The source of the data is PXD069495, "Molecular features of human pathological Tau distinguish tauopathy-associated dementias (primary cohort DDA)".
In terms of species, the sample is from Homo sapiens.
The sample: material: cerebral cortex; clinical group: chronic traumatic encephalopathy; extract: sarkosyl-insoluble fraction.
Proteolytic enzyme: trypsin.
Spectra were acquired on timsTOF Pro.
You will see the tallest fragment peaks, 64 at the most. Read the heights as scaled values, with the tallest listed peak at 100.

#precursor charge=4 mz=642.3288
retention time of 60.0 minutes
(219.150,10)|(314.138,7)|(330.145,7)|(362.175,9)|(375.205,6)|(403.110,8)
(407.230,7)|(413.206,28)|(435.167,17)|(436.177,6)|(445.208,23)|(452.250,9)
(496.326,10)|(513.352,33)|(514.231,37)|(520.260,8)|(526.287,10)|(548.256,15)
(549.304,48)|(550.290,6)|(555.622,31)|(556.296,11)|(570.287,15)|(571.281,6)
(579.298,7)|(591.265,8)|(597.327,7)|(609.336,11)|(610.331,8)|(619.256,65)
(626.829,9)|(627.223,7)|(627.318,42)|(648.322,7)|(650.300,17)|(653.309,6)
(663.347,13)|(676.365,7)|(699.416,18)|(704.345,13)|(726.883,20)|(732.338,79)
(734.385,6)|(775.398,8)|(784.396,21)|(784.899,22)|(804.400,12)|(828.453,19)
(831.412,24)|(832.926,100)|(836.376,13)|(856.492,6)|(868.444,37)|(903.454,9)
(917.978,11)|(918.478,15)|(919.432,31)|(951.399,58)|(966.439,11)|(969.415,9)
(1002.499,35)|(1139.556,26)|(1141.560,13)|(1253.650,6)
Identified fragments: 513.352 -> y4; 699.416 -> y6; 828.453 -> y7; 1002.499 -> y8; 1139.556 -> y9; 570.287 -> y9^2; 626.829 -> y10^2; 676.365 -> y11^2; 726.883 -> y12^2; 784.396 -> y13^2; 832.926 -> y14^2; 555.622 -> y14^3; 868.444 -> y15^2; 579.298 -> y15^3; 917.978 -> y16^2; 445.208 -> b4; 619.256 -> b5; 732.338 -> b6; 831.412 -> b7; 496.326 -> y4-NH3; 775.398 -> y13-H2O^2; 591.265 -> a5; 704.345 -> a6; 413.206 -> internal-PDTV; 435.167 -> internal-PYC[+71.0371]; 526.287 -> internal-PDTVI; 548.256 -> internal-PYC[+71.0371]I; 663.347 -> internal-PDTVIH; 784.899 -> y13^2 iso1; 918.478 -> y16^2 iso1
Suggested sequence: PSPYC[+71.0371]IVAPDTVIHC[+71.0371]EGEPIKR
ID confidence: near certain
Modifications: propionamide on C5 and propionamide on C15 | Formula: C113H180N30O34S2 | Cleavages seen: 14 of 21 | Protein match: Transitional endoplasmic reticulum ATPase (VCP, P55072) | Position in protein: 170-191 | Protein's organism: Homo sapiens | Precursor neutral mass: 2565.286 Da | Specificity: one end was not made by the enzyme